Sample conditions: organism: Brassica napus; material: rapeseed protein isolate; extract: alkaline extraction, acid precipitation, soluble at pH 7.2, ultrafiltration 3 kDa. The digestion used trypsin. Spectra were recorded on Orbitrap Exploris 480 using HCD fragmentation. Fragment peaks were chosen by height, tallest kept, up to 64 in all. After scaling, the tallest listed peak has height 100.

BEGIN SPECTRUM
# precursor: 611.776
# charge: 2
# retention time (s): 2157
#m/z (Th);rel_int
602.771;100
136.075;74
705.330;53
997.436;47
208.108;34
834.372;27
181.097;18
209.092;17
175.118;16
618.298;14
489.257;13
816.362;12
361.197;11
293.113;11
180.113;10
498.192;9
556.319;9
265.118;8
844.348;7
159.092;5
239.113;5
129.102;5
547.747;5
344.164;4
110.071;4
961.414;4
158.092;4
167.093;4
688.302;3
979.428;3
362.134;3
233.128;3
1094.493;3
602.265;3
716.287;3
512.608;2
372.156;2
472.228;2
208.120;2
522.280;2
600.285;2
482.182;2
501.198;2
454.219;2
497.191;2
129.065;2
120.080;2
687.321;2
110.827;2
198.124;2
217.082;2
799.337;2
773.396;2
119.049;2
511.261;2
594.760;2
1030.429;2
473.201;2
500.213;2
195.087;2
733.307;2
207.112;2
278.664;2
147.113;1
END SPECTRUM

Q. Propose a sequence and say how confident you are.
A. QPYESEQWR
Confidence: confident

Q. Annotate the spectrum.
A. [(175.118, "y1"), (361.197, "y2"), (489.257, "y3"), (618.298, "y4"), (705.330, "y5"), (834.372, "y6"), (997.436, "y7"), (1094.493, "y8"), (547.747, "y8^2"), (158.092, "y1-NH3"), (472.228, "y3-NH3"), (600.285, "y4-H2O"), (687.321, "y5-H2O"), (688.302, "y5-NH3"), (344.164, "y5-H2O^2"), (816.362, "y6-H2O"), (979.428, "y7-H2O"), (208.108, "b2-H2O"), (209.092, "b2-NH3"), (372.156, "b3-NH3"), (500.213, "b4-H2O"), (501.198, "b4-NH3"), (716.287, "b6-H2O"), (844.348, "b7-H2O"), (1030.429, "b8-H2O"), (198.124, "a2"), (602.771, "precursor-H2O^2"), (217.082, "int ES"), (265.118, "int YE-CO"), (293.113, "int YE"), (136.075, "Imm-Y"), (159.092, "Imm-W")]

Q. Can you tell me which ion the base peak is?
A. Peak at m/z 602.771, assigned precursor-H2O^2: the whole peptide after loss of water.

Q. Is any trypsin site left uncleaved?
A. No site was missed.